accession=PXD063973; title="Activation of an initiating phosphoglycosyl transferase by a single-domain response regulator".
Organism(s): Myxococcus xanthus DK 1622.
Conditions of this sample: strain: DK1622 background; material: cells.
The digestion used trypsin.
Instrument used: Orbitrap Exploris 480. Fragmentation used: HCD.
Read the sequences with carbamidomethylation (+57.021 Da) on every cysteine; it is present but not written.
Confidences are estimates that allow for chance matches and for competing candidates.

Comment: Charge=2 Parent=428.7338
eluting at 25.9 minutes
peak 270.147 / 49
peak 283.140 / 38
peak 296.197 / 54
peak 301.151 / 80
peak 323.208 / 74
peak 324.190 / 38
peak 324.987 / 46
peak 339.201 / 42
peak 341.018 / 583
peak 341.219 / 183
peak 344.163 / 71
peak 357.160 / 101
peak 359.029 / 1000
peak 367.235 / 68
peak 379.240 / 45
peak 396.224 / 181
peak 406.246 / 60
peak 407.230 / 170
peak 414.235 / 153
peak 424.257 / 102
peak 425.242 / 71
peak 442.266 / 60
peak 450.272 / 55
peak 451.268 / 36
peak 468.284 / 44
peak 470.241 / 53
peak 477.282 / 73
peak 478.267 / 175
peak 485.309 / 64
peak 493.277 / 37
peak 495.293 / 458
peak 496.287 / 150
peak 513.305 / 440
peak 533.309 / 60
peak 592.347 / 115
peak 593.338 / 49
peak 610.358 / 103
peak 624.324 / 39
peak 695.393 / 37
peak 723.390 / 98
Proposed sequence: QLVTAPMP
Probability correct: 0.95
Competing matches: -
PTMs: none
Theoretical neutral mass: 855.4524 Da
Precursor mass error: +0.7 ppm
Share of listed intensity explained: 36%
Source protein: Biotin/lipoic acid binding domain protein (MXAN_1110, Q1DDA3)
Location: 101-108
Taxon: Myxococcus xanthus
Precursor neutral mass: 855.453 Da
Cleavage: one end was not made by the enzyme
Peaks accounted for:
peak 270.147 / 49 (internal TAP)
peak 283.140 / 38 (n/a)
peak 296.197 / 54 (n/a)
peak 301.151 / 80 (n/a)
peak 323.208 / 74 (b3-H2O)
peak 324.190 / 38 (b3-NH3)
peak 324.987 / 46 (n/a)
peak 339.201 / 42 (n/a)
peak 341.018 / 583 (n/a)
peak 341.219 / 183 (b3)
peak 344.163 / 71 (y3)
peak 357.160 / 101 (n/a)
peak 359.029 / 1000 (n/a)
peak 367.235 / 68 (n/a)
peak 379.240 / 45 (n/a)
peak 396.224 / 181 (n/a)
peak 406.246 / 60 (n/a)
peak 407.230 / 170 (n/a)
peak 414.235 / 153 (n/a)
peak 424.257 / 102 (b4-H2O)
peak 425.242 / 71 (b4-NH3)
peak 442.266 / 60 (b4)
peak 450.272 / 55 (n/a)
peak 451.268 / 36 (n/a)
peak 468.284 / 44 (n/a)
peak 470.241 / 53 (n/a)
peak 477.282 / 73 (n/a)
peak 478.267 / 175 (n/a)
peak 485.309 / 64 (a5)
peak 493.277 / 37 (n/a)
peak 495.293 / 458 (b5-H2O)
peak 496.287 / 150 (n/a)
peak 513.305 / 440 (b5)
peak 533.309 / 60 (n/a)
peak 592.347 / 115 (b6-H2O)
peak 593.338 / 49 (n/a)
peak 610.358 / 103 (b6)
peak 624.324 / 39 (n/a)
peak 695.393 / 37 (n/a)
peak 723.390 / 98 (b7-H2O)